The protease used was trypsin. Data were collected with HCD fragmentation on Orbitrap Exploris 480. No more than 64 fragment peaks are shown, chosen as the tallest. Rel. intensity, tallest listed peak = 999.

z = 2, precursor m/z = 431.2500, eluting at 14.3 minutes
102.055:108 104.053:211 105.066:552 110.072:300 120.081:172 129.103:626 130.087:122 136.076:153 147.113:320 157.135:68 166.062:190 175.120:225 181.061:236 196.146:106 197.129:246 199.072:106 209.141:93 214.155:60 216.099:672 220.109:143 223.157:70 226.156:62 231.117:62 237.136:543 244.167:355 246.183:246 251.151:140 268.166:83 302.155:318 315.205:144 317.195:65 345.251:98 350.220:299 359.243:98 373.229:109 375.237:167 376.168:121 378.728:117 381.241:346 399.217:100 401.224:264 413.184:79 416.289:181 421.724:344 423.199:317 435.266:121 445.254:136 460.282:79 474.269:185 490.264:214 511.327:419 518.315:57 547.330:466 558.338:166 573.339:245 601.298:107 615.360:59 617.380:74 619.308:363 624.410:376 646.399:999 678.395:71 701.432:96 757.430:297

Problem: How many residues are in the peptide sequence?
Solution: Number of residues: 8.

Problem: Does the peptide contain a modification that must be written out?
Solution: No, none.

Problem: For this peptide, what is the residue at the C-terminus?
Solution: K, lysine.

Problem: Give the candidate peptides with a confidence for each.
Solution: SQVMAVVK, probability 0.99

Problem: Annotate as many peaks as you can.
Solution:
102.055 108 ?
104.053 211 immonium M
105.066 552 ?
110.072 300 ?
120.081 172 ?
129.103 626 y1-18
130.087 122 y1-17
136.076 153 ?
147.113 320 y1
157.135 68 ?
166.062 190 ?
175.120 225 ?
181.061 236 ?
196.146 106 ?
197.129 246 ?
199.072 106 b2-17
209.141 93 ?
214.155 60 ?
216.099 672 b2
220.109 143 ?
223.157 70 ?
226.156 62 ?
231.117 62 ?
237.136 543 ?
244.167 355 ?
246.183 246 y2
251.151 140 ?
268.166 83 ?
302.155 318 internal VMA
315.205 144 ?
317.195 65 ?
345.251 98 y3
350.220 299 ?
359.243 98 ?
373.229 109 ?
375.237 167 ?
376.168 121 ?
378.728 117 ?
381.241 346 ?
399.217 100 ?
401.224 264 internal VMAV
413.184 79 ?
416.289 181 y4
421.724 344 ?
423.199 317 ?
435.266 121 ?
445.254 136 ?
460.282 79 ?
474.269 185 ?
490.264 214 ?
511.327 419 ?
518.315 57 ?
547.330 466 y5
558.338 166 ?
573.339 245 ?
601.298 107 ?
615.360 59 ?
617.380 74 ?
619.308 363 ?
624.410 376 ?
646.399 999 y6
678.395 71 ?
701.432 96 ?
757.430 297 y7-17
Apparently also in the isolation window: VHLPVAPK [z=2] - 237.136 -> b2 | 244.167 -> y2 | 315.205 -> y3 | 350.220 -> b3 | 511.327 -> y5 | 617.380 -> b6 | 624.410 -> y6